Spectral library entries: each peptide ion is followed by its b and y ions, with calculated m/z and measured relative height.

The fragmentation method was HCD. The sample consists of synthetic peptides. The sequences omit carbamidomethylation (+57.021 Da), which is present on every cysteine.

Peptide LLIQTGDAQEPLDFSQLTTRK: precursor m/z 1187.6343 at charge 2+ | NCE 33
227.175	569	b2
303.214	30	y2
340.259	140	b3
404.262	60	y3
468.318	50	b4
505.309	150	y4
569.366	40	b5
618.393	100	y5
653.362	60	y11(2+)
741.414	50	b7
746.452	50	y6
812.451	40	b8
817.431	50	y14(2+)
833.484	160	y7
940.510	30	b9
953.979	40	y17(2+)
980.552	460	y8
1018.008	40	y18(2+)
1074.550	70	y19(2+)
1095.579	140	y9
1208.663	40	y10
1305.716	999	y11
1434.759	320	y12
1562.817	160	y13
1633.854	220	y14
1748.881	30	y15
1805.903	140	y16
1906.950	110	y17

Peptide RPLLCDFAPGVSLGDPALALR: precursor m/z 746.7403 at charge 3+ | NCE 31
175.119	60	y1
288.203	30	y2
320.711	50	y6(2+)
359.240	40	y3
367.245	10	b3
378.197	20	b6(2+)
451.731	40	b7(2+)
472.324	40	y4
480.329	20	b4
487.250	100	b8(2+)
535.776	30	b9(2+)
543.361	40	y5
564.287	40	b10(2+)
613.821	20	b11(2+)
633.364	140	y13(2+)
640.414	999	y6
657.337	10	b12(2+)
755.387	230	b6
812.462	599	y8
902.455	170	b7
925.547	140	y9
973.492	899	b8
1012.579	320	y10
1111.647	40	y11
1127.567	190	b10
1168.668	50	y12
1226.635	70	b11
1265.721	100	y13
1313.667	50	b12
1598.800	20	b15

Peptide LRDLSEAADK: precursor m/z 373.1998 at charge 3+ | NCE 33
147.113	490	y1
167.092	10	y3(2+)
193.113	130	b3(2+)
202.611	40	y4(2+)
262.140	679	y2
270.192	80	b2
293.171	70	b5(2+)
333.177	529	y3
385.219	999	b3
404.214	569	y4
498.303	320	b4
502.754	10	y9(2+)
533.257	130	y5
585.336	190	b5
620.289	40	y6
714.378	100	b6

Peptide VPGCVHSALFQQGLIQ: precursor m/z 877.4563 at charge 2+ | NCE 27
147.076	330	y1
197.128	20	b2
260.160	480	y2
373.245	30	y3
414.181	30	b4
430.266	50	y4
513.249	30	b5
534.768	20	b10(2+)
558.325	70	y5
598.798	80	b11(2+)
650.308	60	b6
662.827	200	b12(2+)
686.383	40	y6
691.338	999	b13(2+)
737.340	30	b7
747.880	470	b14(2+)
804.422	120	b15(2+)
808.377	70	b8
827.922	20	y15(2+)
833.452	20	y7
921.461	150	b9
1068.530	150	b10
1196.588	160	b11
1324.647	100	b12
1381.668	80	b13
1494.752	170	b14
1607.836	40	b15